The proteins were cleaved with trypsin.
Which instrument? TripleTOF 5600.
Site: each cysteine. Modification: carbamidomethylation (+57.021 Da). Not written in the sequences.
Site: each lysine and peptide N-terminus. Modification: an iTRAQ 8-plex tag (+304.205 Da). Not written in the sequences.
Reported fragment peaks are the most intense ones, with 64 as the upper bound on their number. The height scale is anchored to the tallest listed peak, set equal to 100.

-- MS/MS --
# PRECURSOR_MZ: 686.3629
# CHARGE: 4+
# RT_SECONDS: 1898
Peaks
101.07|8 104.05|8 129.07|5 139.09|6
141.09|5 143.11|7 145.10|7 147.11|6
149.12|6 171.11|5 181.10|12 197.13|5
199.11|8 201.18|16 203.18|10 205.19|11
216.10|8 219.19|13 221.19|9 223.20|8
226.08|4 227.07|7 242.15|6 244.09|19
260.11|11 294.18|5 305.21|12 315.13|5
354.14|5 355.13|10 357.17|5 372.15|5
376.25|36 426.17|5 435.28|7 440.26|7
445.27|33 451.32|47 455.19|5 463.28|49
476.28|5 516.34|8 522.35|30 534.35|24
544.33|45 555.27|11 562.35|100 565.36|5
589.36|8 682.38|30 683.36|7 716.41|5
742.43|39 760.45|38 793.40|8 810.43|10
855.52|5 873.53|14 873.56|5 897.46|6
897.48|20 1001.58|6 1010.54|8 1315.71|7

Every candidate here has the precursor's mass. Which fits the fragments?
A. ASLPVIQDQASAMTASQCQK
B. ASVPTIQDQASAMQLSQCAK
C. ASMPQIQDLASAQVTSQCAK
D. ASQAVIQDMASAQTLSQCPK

B. In terms of matched b and y ions, the counts are 3 for A, 12 for B, 7 for C and 3 for D.

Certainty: almost certain, 99%
Peak assignments: 101.07 immonium Q | 104.05 immonium M | 171.11 int PT-CO | 181.10 int PT-H2O | 197.13 int VP | 199.11 int PT | 216.10 int SQ | 305.21 tag ion | 357.17 int IQD | 372.15 int QDQ | 376.25 b(1) | 435.28 a(2) | 445.27 b(2)-H2O | 451.32 y(1) | 463.28 b(2) | 522.35 y(2) | 534.35 a(3) | 544.33 b(3)-H2O | 562.35 b(3) | 682.38 y(3) | 742.43 b(5)-H2O | 760.45 b(5) | 793.40 y(4)-NH3 | 810.43 y(4) | 855.52 b(6)-H2O | 873.53 b(6) | 897.48 y(5) | 1001.58 b(7) | 1010.54 y(6) | 1315.71 b(10)